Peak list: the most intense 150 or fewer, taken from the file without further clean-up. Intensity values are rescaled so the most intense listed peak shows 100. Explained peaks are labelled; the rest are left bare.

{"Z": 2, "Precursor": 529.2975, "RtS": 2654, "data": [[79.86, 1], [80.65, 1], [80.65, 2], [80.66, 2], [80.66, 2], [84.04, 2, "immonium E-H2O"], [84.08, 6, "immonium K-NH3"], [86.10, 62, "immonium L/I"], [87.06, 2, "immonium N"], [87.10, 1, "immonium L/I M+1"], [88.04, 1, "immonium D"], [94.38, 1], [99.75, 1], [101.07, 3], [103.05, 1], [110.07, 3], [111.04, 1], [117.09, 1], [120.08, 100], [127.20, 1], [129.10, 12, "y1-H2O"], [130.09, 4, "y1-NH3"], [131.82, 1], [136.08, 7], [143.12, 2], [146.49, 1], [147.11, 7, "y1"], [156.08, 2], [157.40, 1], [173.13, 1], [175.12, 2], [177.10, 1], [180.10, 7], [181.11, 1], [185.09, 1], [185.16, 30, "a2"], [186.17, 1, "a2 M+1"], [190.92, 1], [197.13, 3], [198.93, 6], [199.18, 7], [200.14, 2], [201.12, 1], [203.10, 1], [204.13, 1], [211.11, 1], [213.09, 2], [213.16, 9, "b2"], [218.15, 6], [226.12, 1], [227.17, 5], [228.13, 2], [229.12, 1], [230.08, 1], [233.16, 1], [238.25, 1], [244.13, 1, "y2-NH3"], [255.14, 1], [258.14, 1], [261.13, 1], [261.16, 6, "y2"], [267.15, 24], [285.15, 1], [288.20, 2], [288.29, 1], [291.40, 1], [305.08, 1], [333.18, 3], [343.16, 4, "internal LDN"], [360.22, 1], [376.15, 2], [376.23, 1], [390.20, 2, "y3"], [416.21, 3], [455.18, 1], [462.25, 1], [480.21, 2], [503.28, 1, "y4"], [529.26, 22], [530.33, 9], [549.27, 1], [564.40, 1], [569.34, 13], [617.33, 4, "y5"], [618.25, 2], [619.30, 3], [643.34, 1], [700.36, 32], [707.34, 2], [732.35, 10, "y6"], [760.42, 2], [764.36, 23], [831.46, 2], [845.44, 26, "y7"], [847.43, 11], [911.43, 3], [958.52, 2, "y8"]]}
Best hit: VLLDNLENK 99%
Modified residues: none
Elemental formula: C46H80N12O16
Mass error: -1.0 ppm
Matched intensity: 35%
Bond coverage: 8 of 8
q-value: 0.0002
Probable second peptide in the scan: FFGNLM(+15.99)DAK (2+, m/z 529.75): y2 218.15, y3 333.18, y4 480.21, y6 707.34, y7 764.36, y8 911.43

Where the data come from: Organism of origin: Schistosoma mansoni. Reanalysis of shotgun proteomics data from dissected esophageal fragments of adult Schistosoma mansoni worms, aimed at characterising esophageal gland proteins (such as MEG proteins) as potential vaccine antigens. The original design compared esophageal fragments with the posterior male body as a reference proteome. Experimental condition: material: esophageal fragment of adult worm; time: adult, 45 days after mouse infection. Protein cleavage by trypsin. Spectra from Q Exactive HF.